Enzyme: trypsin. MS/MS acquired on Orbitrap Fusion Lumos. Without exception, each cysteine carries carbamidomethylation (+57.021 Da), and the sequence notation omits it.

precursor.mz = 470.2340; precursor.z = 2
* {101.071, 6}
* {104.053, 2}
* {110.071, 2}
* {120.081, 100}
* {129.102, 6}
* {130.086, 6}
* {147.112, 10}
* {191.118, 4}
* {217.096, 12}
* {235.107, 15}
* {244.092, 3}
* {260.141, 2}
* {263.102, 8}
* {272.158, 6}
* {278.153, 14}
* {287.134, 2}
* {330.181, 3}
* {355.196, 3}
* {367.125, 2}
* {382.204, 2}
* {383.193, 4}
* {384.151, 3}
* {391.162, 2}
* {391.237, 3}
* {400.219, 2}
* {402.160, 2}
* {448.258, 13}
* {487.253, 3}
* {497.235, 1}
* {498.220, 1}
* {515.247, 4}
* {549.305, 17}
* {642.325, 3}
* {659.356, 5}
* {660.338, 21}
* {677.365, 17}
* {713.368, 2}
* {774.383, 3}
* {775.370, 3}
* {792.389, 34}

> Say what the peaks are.
101.07: Imm-Q | 104.05: Imm-M | 120.08: Imm-F | 129.10: y1-H2O | 130.09: y1-NH3 | 147.11: y1 | 235.11: a2 | 244.09: int. DQ | 260.14: y2-H2O | 263.10: b2 | 272.16: int. TGL | 278.15: y2 | 287.13: int. QTG | 330.18: y6-H2O 2+ | 391.16: b3 | 391.24: y3 | 400.22: int. QTGL | 402.16: int. DQTG | 448.26: y4 | 549.31: y5 | 659.36: y6-H2O | 660.34: y6-NH3 | 677.37: y6 | 774.38: y7-H2O | 775.37: y7-NH3 | 792.39: y7

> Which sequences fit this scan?
FDQTGLMK
Certainty: 99%

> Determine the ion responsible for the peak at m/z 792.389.
The peak at m/z 792.389 is y7: the last 7 residues (DQTGLMK), charge 1+.

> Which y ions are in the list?
y1, y2, y3, y4, y5, y6 and y7.

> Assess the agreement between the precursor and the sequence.
Expected m/z 470.2339; deviation +0.3 ppm.